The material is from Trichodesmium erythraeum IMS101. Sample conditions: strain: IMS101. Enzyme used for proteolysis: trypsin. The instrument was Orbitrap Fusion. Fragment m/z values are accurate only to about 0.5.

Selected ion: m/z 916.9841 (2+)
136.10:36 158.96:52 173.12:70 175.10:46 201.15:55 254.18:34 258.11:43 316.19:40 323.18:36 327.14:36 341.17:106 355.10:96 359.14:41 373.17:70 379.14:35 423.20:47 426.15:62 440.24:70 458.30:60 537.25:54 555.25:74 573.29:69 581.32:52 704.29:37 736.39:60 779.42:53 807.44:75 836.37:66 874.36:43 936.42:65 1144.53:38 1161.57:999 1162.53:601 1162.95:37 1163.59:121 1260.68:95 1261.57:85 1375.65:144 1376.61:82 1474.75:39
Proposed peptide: SLGTVDVPQEAFMAVLR
ID confidence: 99%
Modified residues: none
Calculated monoisotopic mass: 1831.9502 Da
Intensity explained: 73%
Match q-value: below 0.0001
From protein: Elongation factor 4 (lepA, Q112D2)
Position in protein: 583-599
Species: Trichodesmium erythraeum
Order not shown by the fragments: S1-L2, V5-D6, P8-Q9, F12-L16
Assigned peaks:
136.10 36 ?
158.96 52 ?
173.12 70 a2
175.10 46 y1
201.15 55 b2
254.18 34 ?
258.11 43 b3
316.19 40 ?
323.18 36 ?
327.14 36 ?
341.17 106 b4-18
355.10 96 ?
359.14 41 b4
373.17 70 ?
379.14 35 ?
423.20 47 ?
426.15 62 ?
440.24 70 b5-18
458.30 60 ?
537.25 54 ?
555.25 74 b6-18
573.29 69 b6
581.32 52 y10^2
704.29 37 ?
736.39 60 y6
779.42 53 y14-18^2
807.44 75 y7
836.37 66 ?
874.36 43 ?
936.42 65 y8
1144.53 38 y10-17
1161.57 999 y10
1162.53 601 y10 13C
1162.95 37 ?
1163.59 121 ?
1260.68 95 y11
1261.57 85 y11 13C
1375.65 144 y12 or b13
1376.61 82 ?
1474.75 39 y13